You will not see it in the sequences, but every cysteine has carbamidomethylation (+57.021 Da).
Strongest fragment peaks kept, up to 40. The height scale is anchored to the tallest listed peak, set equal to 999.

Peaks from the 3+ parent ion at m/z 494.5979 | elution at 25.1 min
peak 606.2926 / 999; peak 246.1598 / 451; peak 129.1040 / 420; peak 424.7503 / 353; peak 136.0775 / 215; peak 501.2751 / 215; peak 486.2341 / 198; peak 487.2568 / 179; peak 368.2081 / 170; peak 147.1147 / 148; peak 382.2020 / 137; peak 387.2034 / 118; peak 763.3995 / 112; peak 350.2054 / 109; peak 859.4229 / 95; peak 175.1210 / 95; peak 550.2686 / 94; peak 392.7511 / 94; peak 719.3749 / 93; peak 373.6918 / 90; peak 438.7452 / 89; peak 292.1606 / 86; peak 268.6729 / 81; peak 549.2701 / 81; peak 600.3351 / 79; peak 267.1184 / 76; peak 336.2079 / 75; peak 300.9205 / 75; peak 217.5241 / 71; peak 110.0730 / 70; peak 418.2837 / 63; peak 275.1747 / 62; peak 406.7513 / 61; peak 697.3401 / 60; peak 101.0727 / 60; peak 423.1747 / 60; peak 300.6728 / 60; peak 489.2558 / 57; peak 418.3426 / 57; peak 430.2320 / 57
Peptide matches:
#1 KRPAM(ox)YIGSTDAR, confident
Explained intensity: 46%; Bonds covered: 6 of 12; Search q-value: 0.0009; Protein match: DNA topoisomerase 4 subunit B (parE, A0A1D2L0P2); Location: 24-36; Neutral mass: 1480.772 Da; Order not shown by the fragments: K1-M5, S9-D11
Fragment assignments:
175.1210 y1
246.1598 y2
549.2701 y5
606.2926 y6
719.3749 y7
600.3351 b5
300.6728 b5^2+
763.3995 b6
382.2020 b6^2+
438.7452 b7^2+
292.1606 b5-NH3^2+
373.6918 b6-NH3^2+
430.2320 b7-NH3^2+
136.0775 imm(Y)

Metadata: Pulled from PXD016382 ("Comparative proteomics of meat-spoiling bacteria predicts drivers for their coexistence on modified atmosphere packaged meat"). Sample conditions: material: bacterial cells; medium: meat simulation medium; time: exponential growth phase. Digested with trypsin. Acquisition details: instrument Q Exactive HF-X, fragmentation HCD.